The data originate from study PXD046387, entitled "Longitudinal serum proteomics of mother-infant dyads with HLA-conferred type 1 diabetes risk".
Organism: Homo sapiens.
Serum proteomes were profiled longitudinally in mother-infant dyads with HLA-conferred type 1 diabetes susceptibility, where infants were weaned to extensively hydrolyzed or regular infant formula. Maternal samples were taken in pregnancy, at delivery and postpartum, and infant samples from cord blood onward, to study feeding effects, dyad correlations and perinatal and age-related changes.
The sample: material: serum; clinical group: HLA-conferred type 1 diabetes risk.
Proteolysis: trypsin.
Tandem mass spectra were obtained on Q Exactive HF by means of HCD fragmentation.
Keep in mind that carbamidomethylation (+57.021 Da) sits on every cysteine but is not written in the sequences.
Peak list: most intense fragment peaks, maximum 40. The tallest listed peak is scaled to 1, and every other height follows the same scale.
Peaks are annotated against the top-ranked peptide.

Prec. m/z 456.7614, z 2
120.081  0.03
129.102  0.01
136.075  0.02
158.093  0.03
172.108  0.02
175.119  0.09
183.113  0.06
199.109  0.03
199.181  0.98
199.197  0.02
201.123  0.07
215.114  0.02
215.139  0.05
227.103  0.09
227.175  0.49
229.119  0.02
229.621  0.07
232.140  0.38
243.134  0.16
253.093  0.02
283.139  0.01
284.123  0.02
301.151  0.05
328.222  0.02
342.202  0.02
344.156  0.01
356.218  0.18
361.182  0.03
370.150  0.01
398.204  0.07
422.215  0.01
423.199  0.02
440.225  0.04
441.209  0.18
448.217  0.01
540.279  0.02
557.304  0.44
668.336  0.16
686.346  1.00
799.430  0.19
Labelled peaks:
y1: 175.119
y2: 232.140
y3: 361.182
y4++: 229.621
y5: 557.304
y6: 686.346
y7: 799.430
b2: 227.175
b3: 356.218
y1-NH3: 158.093
y2-NH3: 215.114
y3-NH3: 344.156
y4-H2O: 440.225
y4-NH3: 441.209
y5-NH3: 540.279
y6-H2O: 668.336
a2: 199.181
a3: 328.222
int(PE-CO): 199.109
int(EV-CO): 201.123
int(LE-CO): 215.139
int(PE): 227.103
int(EV): 229.119
int(LE): 243.134
int(PEG): 284.123
int(LEV): 342.202
Possible identities:
- LLEVPEGR [near certain, 99%]
Modified residues: none | Molecular formula: C40H69N11O13 | Monoisotopic mass: 911.5076 Da | Mass error: +0.7 ppm | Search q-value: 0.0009 | Measured neutral mass: 911.508 Da | Order taken from the database: none